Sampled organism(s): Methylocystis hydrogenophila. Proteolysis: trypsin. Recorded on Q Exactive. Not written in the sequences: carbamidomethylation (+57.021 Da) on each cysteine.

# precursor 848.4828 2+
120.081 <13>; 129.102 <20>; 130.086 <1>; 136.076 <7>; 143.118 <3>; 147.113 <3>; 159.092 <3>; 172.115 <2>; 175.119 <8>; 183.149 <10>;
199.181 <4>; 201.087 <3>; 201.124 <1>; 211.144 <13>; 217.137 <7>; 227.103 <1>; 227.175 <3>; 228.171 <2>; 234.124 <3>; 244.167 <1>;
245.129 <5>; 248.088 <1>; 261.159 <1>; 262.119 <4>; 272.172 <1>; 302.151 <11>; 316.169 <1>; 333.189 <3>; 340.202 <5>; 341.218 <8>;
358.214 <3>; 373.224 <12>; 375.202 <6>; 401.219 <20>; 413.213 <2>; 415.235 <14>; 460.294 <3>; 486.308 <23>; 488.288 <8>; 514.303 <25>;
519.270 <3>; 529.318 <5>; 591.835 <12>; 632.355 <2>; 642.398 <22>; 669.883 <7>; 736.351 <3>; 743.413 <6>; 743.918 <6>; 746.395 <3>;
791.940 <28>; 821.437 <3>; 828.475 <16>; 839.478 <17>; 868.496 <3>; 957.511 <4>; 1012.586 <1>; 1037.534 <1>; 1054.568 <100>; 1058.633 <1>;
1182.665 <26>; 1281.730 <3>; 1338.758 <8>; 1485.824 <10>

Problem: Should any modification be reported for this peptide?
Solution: No modification to report.

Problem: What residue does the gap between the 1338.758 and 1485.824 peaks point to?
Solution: The residue matching the gap of 147.066 is phenylalanine (F), residue mass 147.068.

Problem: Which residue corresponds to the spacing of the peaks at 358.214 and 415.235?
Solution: The observed gap, 57.021, agrees with the residue mass of glycine (G), 57.021.

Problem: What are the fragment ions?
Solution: 120.081 imm(F); 159.092 imm(W); 175.119 y1; 183.149 a2; 211.144 b2; 227.103 internal PE; 228.171 internal VK; 245.129 y2-NH3; 302.151 internal PFG; 333.189 y3; 340.202 b3-H2O; 358.214 b3; 401.219 internal PFGV; 415.235 b4; 486.308 a5; 514.303 b5; 519.270 y4; 529.318 internal PFGVK; 591.835 y10++; 632.355 y5; 642.398 b6; 669.883 y12++; 743.413 y13++; 743.918 y13++ 13C; 791.940 y14++; 828.475 y7; 839.478 p-H2O++; 868.496 b8; 957.511 y8; 1037.534 y9-NH3; 1054.568 y9; 1182.665 y10; 1281.730 y11; 1338.758 y12; 1485.824 y13

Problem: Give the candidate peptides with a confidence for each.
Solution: LPFGVKPEPVLWASR (0.99)

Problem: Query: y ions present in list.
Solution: y1, y3, y4, y5, y7, y8, y9, y10, y11, y12, y13 and y14.

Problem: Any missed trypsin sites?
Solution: None present.

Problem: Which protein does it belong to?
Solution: Glucan biosynthesis protein D (mdoD, A0A9W6LSV8, Methylocystis echinoides), residues 457 to 471 (shared; other genes: 2).